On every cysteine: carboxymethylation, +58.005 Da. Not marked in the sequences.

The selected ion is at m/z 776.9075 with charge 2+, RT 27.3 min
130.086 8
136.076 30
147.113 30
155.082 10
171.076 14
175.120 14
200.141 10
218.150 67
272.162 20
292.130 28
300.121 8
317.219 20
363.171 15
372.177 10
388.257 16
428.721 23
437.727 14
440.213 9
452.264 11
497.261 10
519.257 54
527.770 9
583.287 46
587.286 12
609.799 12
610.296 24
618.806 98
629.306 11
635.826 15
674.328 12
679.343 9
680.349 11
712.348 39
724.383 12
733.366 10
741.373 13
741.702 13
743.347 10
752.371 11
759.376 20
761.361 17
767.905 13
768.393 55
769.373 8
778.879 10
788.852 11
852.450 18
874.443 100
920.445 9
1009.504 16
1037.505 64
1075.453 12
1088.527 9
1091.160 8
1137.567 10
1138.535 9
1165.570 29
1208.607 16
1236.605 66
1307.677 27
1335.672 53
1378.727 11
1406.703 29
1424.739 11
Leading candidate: RGSNATSSLYQAVAK (very strong)
Mods: none
Molecular formula: C65H109N21O23
Calculated monoisotopic mass: 1551.8005 Da
Mass error: -0.0 ppm
Matched intensity: 73%
Bonds covered: 9 of 14
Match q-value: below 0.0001
Observed mass: 1551.800 Da
Marked peaks: {"147.113": "y1", "218.150": "y2", "317.219": "y3", "388.257": "y4", "587.286": "b6", "674.328": "b7", "761.361": "b8", "874.443": "b9", "437.727": "b9^2", "1037.505": "b10", "519.257": "b10^2", "1165.570": "b11", "583.287": "b11^2", "1236.605": "b12", "618.806": "b12^2", "1335.672": "b13", "1406.703": "b14", "130.086": "y1-NH3", "200.141": "y2-H2O", "1378.727": "y14-H2O", "743.347": "b8-H2O", "372.177": "b8-H2O^2", "428.721": "b9-H2O^2", "609.799": "b12-H2O^2", "610.296": "b12-NH3^2", "733.366": "a8", "1137.567": "a11", "1208.607": "a12", "1307.677": "a13", "767.905": "parent-H2O^2", "768.393": "parent-NH3^2", "292.130": "int(YQ)", "363.171": "int(YQA)", "136.076": "Y immonium"}

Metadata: The sample was sourced from Sus scrofa. Sample details: material: vocal fold; treatment: decellularized. The digesting enzyme was trypsin. Spectrometer: Orbitrap Fusion.